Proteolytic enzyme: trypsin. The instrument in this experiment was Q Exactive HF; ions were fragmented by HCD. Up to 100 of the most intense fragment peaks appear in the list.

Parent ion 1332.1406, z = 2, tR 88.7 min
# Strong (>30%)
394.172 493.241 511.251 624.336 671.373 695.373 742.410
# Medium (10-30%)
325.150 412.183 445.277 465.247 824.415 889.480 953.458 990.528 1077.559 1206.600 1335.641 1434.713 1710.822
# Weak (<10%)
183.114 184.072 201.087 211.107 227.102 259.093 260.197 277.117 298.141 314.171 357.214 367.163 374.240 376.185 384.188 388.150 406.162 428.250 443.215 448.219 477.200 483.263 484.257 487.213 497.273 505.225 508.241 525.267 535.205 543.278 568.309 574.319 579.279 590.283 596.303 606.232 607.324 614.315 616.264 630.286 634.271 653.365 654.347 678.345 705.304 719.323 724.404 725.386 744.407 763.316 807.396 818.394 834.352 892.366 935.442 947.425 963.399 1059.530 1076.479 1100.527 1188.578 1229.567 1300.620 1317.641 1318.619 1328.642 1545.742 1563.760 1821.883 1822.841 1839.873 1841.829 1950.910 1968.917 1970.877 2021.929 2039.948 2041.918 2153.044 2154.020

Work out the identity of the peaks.
260.197  y2
374.240  y3
445.277  y4
574.319  y5
671.373  y6
742.410  y7
889.480  y8
990.528  y9
1077.559  y10
1206.600  y11
1335.641  y12
1434.713  y13
1563.760  y14
1710.822  y15
1839.873  y16
1968.917  y17
2039.948  y18
2153.044  y19
211.107  b2
325.150  b3
412.183  b4
511.251  b5
624.336  b6
695.373  b7
824.415  b8
953.458  b9
1100.527  b10
1229.567  b11
1328.642  b12
357.214  y3-NH3
428.250  y4-NH3
653.365  y6-H2O
654.347  y6-NH3
724.404  y7-H2O
725.386  y7-NH3
1317.641  y12-H2O
1318.619  y12-NH3
1545.742  y14-H2O
1822.841  y16-NH3
1950.910  y17-H2O
2021.929  y18-H2O
394.172  b4-H2O
493.241  b5-H2O
678.345  b7-NH3
807.396  b8-NH3
935.442  b9-H2O
183.114  a2
384.188  a4
201.087  int. AE
227.102  int. PE
259.093  int. EE
277.117  int. EF
298.141  int. APE
314.171  int. LAE
376.185  int. FEV
388.150  int. EEF-H2O
406.162  int. EEF
443.215  int. LAEE
477.200  int. AEEF
525.267  int. PEANL
535.205  int. EEFE

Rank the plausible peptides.
[-17.0265]-QVNSVLAEEFEVEESTFAPEANLK
Reliability: 0.99

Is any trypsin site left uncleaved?
Missed cleavages: none.

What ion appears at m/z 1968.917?
The ion y17 accounts for m/z 1968.917: the last 17 residues (EEFEVEESTFAPEANLK), charge 1+.

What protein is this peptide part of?
Acyl carrier protein (acpP, D8DVZ7), residues 9 to 32.

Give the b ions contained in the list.
b2, b3, b4, b5, b6, b7, b8, b9, b10, b11 and b12.